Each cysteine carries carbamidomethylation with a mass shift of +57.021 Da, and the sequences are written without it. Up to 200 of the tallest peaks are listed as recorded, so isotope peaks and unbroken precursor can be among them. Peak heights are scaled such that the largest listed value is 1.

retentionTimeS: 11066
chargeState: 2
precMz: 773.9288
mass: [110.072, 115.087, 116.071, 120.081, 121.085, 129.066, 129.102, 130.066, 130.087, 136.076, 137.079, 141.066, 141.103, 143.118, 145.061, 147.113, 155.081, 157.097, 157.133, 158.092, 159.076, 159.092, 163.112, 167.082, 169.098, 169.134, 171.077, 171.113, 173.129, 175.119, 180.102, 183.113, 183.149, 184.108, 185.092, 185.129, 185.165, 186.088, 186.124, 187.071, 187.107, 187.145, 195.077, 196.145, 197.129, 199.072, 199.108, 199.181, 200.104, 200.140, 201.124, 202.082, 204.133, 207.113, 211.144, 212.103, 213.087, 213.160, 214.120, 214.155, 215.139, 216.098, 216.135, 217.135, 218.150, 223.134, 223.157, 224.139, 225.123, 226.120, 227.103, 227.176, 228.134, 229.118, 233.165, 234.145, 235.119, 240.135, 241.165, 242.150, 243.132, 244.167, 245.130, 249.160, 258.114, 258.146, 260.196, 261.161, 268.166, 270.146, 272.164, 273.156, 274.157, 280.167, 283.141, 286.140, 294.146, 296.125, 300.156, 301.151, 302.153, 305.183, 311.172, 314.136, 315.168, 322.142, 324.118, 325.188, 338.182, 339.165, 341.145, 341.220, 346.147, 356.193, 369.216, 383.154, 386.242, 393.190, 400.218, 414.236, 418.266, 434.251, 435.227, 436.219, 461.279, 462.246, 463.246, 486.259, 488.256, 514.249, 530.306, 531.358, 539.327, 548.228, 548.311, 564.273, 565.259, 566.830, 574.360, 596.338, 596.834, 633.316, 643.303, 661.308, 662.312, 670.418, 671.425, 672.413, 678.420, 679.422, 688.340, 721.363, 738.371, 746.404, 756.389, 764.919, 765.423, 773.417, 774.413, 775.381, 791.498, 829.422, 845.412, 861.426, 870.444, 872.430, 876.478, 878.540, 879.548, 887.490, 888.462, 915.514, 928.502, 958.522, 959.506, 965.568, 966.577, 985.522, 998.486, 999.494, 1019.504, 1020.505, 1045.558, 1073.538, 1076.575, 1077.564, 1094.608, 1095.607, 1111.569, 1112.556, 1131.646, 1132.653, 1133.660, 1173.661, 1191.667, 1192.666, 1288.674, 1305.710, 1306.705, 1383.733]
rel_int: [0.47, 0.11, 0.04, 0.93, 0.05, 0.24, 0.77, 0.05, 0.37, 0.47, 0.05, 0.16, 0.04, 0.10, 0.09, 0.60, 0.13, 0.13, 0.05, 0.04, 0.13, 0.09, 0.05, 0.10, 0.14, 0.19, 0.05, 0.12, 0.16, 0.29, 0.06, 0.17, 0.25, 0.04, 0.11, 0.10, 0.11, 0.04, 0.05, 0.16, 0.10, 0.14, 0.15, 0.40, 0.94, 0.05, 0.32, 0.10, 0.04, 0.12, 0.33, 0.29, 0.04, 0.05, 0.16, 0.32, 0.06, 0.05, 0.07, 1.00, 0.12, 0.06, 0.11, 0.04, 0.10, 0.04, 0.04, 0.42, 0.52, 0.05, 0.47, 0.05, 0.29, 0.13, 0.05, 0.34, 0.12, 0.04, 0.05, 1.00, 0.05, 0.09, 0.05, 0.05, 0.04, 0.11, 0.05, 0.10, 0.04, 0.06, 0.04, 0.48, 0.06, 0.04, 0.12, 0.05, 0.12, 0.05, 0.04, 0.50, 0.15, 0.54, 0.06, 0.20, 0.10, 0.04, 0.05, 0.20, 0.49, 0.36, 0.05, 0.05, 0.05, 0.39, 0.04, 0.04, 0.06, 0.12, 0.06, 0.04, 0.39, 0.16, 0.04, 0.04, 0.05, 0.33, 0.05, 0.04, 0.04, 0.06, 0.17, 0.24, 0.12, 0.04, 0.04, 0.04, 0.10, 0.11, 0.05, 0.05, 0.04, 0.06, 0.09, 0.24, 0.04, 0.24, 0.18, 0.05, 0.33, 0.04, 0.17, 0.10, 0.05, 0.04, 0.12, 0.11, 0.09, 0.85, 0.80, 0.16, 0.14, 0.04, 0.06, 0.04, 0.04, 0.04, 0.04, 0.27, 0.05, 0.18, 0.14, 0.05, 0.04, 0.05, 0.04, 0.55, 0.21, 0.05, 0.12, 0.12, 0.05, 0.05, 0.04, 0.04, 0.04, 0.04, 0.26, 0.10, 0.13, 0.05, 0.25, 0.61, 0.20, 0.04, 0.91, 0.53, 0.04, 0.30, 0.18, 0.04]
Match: QLNPESSLFIIASK
Confidence: 0.99
Modified residues: none
Elemental formula: C70H115N17O22
Precursor error: +1.8 ppm
Matched intensity: 51%
From protein: Glucose-6-phosphate isomerase (GPI, P06744)
Location: 198-211
Observed mass: 1545.843 Da
Residues the ladder does not order: Q1-L2
Peaks accounted for: 214.155 is a2, 242.150 is b2, 120.081 is imm(F), 1191.667 is y11, 129.102 is y1-H2O, 147.113 is y1, 965.568 is y9, 305.183 is y3, 1192.666 is y11 isotope, 225.123 is b2-NH3, 338.182 is b3-H2O, 227.103 is internal-PE, 224.139 is b2-H2O, 418.266 is y4, 356.193 is b3, 130.087 is y1-NH3, 339.165 is b3-NH3, 234.145 is y2, 678.420 is y6, 201.124 is internal-SL, 212.103 is internal-NP, 199.108 is internal-PE-CO, 1305.710 is y12, 228.134 is internal-LN, 878.540 is y8, 1094.608 is y10, 531.358 is y5, 966.577 is y9 isotope, 325.188 is internal-LNP, 314.136 is internal-PES, 1306.705 is y12 isotope, 183.113 is internal-SL-H2O, 173.129 is internal-SL-CO, 141.066 is internal-AS-H2O, 791.498 is y7, 159.076 is internal-AS, 1111.569 is b10-H2O, 999.494 is b9-H2O isotope, 200.140 is internal-LN-CO, 998.486 is b9-H2O, 764.919 is parent-H2O++, 216.135 is y2-H2O, 565.259 is b5-NH3, 199.181 is internal-II-CO, 1095.607 is y10 isotope, 185.129 is internal-IA, 261.161 is internal-LF, 765.423 is parent-H2O++ isotope, 514.249 is internal-PESSL, 227.176 is internal-II, 341.145 is internal-NPE, 596.338 is y11++, 296.125 is internal-PES-H2O, 879.548 is y8 isotope, 1112.556 is b10-NH3, 233.165 is internal-LF-CO, 461.279 is internal-SLFI, 121.085 is imm(F) isotope, 157.133 is internal-IA-CO, 1173.661 is y11-H2O, 679.422 is y6 isotope, 436.219 is b4-NH3, 435.227 is internal-SSLF, 184.108 is internal-NP-CO, 1288.674 is y12-NH3, 596.834 is y11++ isotope, 1383.733 is b13-NH3, 564.273 is b5-H2O

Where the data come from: The sample was prepared from Homo sapiens. The sample: material: cell line; strain: OVSAHO. Fragmentation mode: HCD.